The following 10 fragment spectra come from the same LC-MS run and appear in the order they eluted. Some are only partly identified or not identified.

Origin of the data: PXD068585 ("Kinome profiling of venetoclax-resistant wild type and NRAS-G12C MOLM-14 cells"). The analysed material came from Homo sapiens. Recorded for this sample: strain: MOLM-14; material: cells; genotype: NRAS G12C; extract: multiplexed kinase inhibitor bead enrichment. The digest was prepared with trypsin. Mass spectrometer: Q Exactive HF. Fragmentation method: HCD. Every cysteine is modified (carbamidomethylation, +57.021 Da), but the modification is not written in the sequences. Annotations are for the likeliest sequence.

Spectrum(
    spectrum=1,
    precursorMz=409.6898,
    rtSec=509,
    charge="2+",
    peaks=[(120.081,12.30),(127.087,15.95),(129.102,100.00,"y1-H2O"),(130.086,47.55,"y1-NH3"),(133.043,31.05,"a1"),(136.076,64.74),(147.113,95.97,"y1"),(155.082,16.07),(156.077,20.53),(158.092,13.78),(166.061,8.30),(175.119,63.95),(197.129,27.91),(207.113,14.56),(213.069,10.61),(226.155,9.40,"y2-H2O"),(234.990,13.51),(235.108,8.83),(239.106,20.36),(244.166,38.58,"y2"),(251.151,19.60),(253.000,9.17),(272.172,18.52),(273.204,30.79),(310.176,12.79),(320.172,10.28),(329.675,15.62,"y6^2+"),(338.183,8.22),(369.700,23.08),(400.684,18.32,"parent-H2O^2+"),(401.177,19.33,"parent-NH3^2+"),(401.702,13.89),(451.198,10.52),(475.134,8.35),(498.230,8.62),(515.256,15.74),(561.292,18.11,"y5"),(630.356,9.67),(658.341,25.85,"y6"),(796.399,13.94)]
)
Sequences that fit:
1) CPDTTPK [probable, 95%]
Theoretical neutral mass: 817.3640 Da
Mass error: +1.3 ppm
Bonds covered: 4 of 6
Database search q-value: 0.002

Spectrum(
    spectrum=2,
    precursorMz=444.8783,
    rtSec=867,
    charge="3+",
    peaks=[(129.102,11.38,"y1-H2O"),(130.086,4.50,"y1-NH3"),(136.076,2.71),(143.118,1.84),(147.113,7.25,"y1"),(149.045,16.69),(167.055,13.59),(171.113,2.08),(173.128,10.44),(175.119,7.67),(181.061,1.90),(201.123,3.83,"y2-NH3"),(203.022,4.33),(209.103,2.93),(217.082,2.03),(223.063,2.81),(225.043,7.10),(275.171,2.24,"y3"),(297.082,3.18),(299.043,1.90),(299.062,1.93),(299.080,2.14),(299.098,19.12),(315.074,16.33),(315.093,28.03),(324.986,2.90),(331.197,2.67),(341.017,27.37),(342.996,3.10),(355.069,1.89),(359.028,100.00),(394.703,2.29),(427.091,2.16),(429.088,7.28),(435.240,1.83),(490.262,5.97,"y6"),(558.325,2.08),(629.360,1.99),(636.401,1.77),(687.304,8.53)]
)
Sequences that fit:
1) AAHSM(ox)DTLGSAGAK [possible, 60%]

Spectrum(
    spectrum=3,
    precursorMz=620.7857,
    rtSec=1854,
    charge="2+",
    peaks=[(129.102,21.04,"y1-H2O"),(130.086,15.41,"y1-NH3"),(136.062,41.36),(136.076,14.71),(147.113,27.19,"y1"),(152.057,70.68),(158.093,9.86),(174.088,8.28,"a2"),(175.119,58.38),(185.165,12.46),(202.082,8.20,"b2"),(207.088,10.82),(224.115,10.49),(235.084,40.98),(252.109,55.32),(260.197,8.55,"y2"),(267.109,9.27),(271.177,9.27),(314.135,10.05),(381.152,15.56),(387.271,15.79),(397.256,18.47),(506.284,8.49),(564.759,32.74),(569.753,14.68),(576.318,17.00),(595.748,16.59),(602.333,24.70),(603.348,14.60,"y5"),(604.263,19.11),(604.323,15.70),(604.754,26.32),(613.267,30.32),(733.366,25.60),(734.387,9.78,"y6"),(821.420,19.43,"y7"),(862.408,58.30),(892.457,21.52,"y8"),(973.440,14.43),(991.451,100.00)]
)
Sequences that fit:
1) NSM(ox)ASMSQQLK [probable, 90%]
Theoretical neutral mass: 1239.5588 Da
Mass error: -1.5 ppm
Bonds covered: 7 of 10
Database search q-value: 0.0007

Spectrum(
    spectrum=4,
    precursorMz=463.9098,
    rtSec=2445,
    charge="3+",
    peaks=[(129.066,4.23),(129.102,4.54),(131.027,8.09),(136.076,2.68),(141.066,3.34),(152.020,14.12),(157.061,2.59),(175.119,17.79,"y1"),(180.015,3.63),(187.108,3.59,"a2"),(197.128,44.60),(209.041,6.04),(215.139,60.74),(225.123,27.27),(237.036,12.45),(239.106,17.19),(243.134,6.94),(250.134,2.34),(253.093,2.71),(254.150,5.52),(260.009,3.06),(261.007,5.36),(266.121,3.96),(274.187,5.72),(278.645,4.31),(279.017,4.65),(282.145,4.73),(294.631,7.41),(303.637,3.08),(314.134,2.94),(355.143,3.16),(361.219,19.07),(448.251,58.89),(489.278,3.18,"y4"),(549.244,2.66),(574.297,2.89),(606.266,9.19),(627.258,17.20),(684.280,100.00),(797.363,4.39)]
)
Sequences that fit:
1) DVKPSNM(ox)LVNTR [possible, 60%]

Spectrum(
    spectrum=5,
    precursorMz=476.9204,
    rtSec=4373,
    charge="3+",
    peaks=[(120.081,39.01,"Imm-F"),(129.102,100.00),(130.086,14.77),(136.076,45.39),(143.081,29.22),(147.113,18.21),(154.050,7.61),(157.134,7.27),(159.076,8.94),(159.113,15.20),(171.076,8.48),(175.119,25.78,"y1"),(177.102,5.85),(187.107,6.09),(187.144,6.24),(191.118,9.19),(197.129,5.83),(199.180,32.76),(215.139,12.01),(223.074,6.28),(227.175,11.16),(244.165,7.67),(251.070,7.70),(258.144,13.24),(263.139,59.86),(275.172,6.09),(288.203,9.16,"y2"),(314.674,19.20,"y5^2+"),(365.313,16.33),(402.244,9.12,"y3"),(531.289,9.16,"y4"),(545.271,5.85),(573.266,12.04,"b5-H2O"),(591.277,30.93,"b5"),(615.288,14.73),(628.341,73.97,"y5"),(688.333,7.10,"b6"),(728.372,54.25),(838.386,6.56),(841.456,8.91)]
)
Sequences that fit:
1) KFEADPLPENIR [confident, 99%]
Theoretical neutral mass: 1427.7409 Da
Mass error: -1.1 ppm
Bonds covered: 7 of 11
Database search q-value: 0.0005

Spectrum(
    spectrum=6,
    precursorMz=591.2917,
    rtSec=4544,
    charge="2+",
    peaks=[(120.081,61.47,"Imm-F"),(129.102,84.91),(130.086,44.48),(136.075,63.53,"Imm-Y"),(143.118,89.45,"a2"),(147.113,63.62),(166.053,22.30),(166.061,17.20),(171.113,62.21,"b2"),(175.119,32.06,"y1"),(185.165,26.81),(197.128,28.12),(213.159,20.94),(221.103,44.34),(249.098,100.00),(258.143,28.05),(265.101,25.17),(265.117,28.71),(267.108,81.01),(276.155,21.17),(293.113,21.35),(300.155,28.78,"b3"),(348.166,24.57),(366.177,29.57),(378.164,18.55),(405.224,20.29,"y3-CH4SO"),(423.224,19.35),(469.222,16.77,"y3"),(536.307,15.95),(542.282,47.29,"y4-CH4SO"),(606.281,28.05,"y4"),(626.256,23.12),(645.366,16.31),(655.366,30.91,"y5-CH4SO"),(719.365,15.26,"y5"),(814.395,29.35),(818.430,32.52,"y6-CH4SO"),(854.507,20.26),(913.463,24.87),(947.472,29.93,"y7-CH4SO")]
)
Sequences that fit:
1) GLEYLHFM(ox)R [confident, 99%]
Theoretical neutral mass: 1180.5699 Da
Mass error: -0.9 ppm
Bonds covered: 6 of 8
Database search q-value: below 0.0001

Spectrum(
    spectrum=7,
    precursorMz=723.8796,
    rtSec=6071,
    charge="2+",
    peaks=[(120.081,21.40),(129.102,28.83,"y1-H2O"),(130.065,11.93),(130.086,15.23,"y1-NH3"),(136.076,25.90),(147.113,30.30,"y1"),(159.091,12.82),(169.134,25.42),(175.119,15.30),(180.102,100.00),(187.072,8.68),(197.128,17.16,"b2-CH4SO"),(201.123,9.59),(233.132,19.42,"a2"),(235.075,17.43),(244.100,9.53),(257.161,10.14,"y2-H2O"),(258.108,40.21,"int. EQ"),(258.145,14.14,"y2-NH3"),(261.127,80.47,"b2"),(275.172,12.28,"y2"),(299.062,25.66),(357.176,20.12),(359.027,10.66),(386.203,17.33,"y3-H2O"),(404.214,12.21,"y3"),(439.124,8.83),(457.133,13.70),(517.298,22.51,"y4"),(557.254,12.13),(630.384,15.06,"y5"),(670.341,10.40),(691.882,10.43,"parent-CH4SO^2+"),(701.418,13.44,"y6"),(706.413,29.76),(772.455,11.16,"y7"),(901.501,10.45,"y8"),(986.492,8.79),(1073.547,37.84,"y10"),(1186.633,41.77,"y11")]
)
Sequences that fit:
1) IM(ox)LGDEAALLEQK [confident, 99%]
Theoretical neutral mass: 1445.7436 Da
Mass error: +0.7 ppm
Bonds covered: 10 of 12
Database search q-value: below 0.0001

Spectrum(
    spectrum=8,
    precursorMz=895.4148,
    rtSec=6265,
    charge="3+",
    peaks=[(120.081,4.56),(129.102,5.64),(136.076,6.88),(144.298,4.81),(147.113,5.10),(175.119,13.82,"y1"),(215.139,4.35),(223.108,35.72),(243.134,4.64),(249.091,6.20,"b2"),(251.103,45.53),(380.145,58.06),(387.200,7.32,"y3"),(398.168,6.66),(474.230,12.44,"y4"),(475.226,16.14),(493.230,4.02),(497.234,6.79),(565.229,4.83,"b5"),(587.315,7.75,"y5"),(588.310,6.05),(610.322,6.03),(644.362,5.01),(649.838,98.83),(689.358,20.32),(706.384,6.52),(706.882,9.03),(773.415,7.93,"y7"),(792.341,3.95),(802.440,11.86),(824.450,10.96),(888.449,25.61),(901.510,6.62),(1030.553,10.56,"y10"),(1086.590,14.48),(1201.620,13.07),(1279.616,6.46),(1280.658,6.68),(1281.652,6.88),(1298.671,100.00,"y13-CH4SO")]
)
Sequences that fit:
1) M(ox)TTQSPLNQSSMNAM(ox)GSLSVLSPDR [likely, 70%]
2) M(ox)TTQSPLNQSSM(ox)NAMGSLSVLSPDR [unlikely, 20%]

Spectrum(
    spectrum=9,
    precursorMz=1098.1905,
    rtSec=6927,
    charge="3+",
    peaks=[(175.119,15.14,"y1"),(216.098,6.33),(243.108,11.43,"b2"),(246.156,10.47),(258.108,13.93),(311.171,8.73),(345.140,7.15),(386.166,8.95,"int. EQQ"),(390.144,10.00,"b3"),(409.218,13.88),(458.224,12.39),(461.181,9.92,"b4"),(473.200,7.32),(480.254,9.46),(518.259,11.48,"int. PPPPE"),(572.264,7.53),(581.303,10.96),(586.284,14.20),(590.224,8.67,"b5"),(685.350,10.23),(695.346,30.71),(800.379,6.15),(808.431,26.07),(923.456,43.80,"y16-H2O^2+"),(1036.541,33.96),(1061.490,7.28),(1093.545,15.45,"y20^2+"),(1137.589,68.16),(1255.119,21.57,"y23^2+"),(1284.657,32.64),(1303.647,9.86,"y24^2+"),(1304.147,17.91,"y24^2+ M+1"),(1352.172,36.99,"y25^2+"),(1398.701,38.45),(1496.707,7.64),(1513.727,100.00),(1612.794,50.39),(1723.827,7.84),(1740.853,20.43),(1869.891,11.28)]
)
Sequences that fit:
1) NQM(ox)AEPPPPEPPAGPSEVEQQLQAEAEHLR [probable, 90%]
Theoretical neutral mass: 3291.5466 Da
Mass error: +0.9 ppm
Bonds covered: 8 of 29
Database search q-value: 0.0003

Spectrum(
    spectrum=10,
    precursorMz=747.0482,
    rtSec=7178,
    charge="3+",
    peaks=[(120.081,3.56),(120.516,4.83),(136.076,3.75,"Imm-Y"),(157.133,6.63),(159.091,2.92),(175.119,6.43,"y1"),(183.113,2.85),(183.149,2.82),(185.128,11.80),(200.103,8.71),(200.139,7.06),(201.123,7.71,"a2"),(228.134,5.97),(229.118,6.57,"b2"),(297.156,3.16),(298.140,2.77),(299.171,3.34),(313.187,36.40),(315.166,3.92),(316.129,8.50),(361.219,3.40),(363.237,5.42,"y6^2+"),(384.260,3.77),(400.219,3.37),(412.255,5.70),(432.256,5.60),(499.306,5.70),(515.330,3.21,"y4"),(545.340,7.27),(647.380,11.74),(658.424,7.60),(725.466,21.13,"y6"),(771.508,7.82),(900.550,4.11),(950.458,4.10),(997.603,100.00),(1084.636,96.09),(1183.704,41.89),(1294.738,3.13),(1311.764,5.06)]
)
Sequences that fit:
1) DLIYDM(ox)TTSGSGSGLPLLVQR [possible, 60%]